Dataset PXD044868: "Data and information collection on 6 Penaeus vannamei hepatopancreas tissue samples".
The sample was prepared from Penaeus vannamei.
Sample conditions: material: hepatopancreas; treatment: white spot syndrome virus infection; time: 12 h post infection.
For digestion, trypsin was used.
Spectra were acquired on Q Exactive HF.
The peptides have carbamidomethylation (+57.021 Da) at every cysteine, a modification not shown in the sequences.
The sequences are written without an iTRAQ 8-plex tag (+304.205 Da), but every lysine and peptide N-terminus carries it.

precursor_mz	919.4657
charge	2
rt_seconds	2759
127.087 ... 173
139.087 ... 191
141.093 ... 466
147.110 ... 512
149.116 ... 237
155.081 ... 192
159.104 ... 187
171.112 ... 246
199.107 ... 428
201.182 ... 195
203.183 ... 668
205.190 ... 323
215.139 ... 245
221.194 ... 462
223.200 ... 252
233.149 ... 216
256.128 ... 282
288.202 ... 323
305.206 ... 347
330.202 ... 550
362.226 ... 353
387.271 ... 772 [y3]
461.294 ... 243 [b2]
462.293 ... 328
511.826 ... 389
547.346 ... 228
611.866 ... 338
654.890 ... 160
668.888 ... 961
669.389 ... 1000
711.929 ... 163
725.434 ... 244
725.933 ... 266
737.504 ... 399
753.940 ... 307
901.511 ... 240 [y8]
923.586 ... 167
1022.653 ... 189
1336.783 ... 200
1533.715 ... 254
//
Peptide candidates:
#1 GVMDDDTALNDIRV: 0.55
Precursor neutral mass: 1836.917 Da